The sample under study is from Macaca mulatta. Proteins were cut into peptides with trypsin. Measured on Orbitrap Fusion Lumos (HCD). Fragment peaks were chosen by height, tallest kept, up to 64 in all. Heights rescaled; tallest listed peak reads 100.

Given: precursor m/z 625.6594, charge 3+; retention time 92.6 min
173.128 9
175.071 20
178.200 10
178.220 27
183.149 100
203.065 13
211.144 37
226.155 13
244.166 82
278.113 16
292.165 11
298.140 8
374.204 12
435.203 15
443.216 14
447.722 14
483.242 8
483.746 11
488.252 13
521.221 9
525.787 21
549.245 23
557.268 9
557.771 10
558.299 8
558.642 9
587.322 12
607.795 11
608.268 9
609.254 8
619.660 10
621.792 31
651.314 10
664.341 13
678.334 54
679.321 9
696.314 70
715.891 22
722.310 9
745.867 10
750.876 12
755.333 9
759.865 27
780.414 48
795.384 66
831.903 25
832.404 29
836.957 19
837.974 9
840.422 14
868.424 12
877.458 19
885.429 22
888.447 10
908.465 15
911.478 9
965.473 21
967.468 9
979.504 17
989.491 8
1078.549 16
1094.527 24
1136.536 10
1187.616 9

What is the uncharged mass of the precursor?
1873.956 Da; that is (m/z − 1.00728) times 3.

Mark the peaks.
244.166 y2
678.334 b11²⁺
780.414 y12²⁺
621.792 b10²⁺
759.865 b12²⁺
885.429 b7
715.891 y11²⁺
175.071 a2
836.957 y13²⁺
877.458 y7
443.216 b7²⁺
203.065 b2
226.155 y2-H2O
587.322 y14³⁺
374.204 int(YLP)
557.771 b9²⁺ M+1
619.660 p-H2O³⁺
521.221 int(DELY)
557.268 b9²⁺
298.140 b3-H2O

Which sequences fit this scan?
1. DSLEFRHIDELYLPK (99%)